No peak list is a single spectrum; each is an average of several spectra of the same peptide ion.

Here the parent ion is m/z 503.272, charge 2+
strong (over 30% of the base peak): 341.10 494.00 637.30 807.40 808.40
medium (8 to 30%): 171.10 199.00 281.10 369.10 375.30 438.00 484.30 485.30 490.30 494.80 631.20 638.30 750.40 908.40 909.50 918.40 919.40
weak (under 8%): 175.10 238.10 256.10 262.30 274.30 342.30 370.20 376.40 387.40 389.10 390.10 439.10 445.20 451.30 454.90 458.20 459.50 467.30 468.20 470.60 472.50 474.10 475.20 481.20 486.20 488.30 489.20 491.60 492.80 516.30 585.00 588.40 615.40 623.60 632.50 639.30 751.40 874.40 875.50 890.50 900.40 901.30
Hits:
1) PTGIFDLSR: 0.99
Mods: none
Peak annotations: y5 = 637.30, y7 = 807.40, y7+i = 808.40, parent-H2O^2 = 494.00, y3 = 375.30, y5+i = 638.30, y8 = 908.40, b4 = 369.10, y4 = 490.30, b6 = 631.20, b2 = 199.00, y8+i = 909.50, y6 = 750.40, a2 = 171.10, b3 = 256.10, y2 = 262.30, b3-H2O = 238.10, y3+i = 376.40, a5 = 488.30, b4+i = 370.20, y6+i = 751.40, y8-H2O = 890.50, b5 = 516.30, y1 = 175.10

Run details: Species sampled: Rattus norvegicus. Fragmentation | CID. MS2 resolution: low (0.5 m/z tolerance).